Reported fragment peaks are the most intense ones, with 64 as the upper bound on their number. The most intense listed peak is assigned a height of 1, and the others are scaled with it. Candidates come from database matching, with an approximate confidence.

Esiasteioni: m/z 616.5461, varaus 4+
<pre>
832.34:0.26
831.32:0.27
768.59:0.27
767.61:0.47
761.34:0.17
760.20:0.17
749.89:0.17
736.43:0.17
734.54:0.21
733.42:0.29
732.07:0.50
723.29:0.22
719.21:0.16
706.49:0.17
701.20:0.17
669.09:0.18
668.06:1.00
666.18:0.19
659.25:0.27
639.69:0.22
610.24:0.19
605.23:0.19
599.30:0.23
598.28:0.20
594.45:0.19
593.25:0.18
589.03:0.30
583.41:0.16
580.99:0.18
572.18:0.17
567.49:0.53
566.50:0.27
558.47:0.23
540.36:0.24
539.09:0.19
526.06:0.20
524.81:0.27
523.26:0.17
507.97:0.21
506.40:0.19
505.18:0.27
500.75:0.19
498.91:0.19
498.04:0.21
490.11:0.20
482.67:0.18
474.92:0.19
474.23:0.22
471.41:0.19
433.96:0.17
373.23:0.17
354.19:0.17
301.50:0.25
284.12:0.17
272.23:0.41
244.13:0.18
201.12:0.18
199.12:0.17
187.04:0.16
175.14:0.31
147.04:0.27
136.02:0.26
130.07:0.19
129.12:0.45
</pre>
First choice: S[+79.9663]PGPPSPMVAQGTQTPHRPSTPR
Assignment confidence: medium, 70%
Not ruled out: SPGPPS[+79.9663]PMVAQGTQTPHRPSTPR - very low, 30%
The doubt is over which residue is modified.
Protein: Protein bassoon (Bsn, O88737) | Position in protein: 1525-1547 | Neutral mass: 2462.155 Da
Peak labels for the leading candidate:
y_1 +R	175.14
y_2 +P	272.23
y_3 +T	373.23
y_11(2+)	639.69
y_12(2+) +G	668.06
y_13(2+) +Q	732.07
y_14(2+) +A	767.61
b_8	831.32
b_6-H3PO4	505.18
b_8-H3PO4	733.42
y_16(3+) or y_10(2+)	589.03

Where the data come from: Species sampled: Mus musculus. Tandem mass spectra were obtained on Orbitrap Fusion Lumos. Expect fragment mass errors of up to 0.5 m/z.